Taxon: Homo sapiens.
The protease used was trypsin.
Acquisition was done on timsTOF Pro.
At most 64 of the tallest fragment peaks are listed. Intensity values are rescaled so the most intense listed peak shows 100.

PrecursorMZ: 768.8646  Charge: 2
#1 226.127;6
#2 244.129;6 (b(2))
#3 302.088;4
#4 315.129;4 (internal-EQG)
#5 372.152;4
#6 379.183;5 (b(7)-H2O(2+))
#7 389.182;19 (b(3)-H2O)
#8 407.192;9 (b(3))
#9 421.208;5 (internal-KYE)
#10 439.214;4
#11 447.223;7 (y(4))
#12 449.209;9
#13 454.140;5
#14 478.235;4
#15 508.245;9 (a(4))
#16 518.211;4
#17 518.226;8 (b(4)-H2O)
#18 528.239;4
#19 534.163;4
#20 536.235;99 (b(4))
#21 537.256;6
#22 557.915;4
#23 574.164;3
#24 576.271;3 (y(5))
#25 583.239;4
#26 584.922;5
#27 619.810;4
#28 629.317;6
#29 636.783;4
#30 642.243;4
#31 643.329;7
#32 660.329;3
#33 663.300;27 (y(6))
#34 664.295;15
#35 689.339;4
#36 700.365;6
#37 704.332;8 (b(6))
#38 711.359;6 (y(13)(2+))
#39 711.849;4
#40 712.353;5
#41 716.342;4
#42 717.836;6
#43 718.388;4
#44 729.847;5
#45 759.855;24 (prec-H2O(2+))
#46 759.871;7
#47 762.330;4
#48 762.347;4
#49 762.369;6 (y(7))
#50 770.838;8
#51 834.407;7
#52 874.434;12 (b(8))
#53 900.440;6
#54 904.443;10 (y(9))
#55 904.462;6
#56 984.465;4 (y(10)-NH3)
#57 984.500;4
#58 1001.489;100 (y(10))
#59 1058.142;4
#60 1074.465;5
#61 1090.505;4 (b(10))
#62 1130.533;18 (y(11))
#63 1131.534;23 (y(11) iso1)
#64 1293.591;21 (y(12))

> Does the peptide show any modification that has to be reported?
No, nothing to report.

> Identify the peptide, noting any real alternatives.
DKYEPAAVSEQGDK (99%)

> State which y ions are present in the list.
y4, y5, y6, y7, y9, y10, y11, y12 and y13.

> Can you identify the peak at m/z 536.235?
Ion b(4) is the peak at m/z 536.235: the first 4 residues (DKYE), charge 1+.

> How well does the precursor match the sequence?
Referenced to the computed m/z of 768.8625, the error is +2.8 ppm.

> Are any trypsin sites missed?
missed=1; after K2.